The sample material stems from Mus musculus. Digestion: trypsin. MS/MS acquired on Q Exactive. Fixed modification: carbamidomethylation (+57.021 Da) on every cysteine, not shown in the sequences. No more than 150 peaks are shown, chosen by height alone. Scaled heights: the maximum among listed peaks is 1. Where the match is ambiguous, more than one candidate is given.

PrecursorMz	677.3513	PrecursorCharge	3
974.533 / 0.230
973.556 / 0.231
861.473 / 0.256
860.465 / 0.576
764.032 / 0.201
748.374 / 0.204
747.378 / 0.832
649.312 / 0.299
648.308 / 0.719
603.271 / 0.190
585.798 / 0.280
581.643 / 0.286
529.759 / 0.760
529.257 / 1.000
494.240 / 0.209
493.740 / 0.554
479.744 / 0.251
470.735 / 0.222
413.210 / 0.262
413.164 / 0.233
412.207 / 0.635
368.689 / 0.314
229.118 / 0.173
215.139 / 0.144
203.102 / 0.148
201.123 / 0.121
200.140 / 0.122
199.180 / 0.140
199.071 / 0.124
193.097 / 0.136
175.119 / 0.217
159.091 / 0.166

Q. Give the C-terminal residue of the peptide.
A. Arginine, i.e. R.

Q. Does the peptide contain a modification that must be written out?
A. No modifications to list.

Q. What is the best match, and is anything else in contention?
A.
1) LRDVHDSYALLVAESWR, probability 0.99

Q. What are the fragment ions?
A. 175.119: y1, 648.308: y5, 747.378: y6, 860.465: y7, 973.556: y8, 368.689: b6(2+), 412.207: b7(2+), 493.740: b8(2+), 529.257: b9(2+), 585.798: b10(2+), 159.091: immonium W, 494.240: b8(2+) 13C, 529.759: b9(2+) 13C, 649.312: y5 13C, 861.473: y7 13C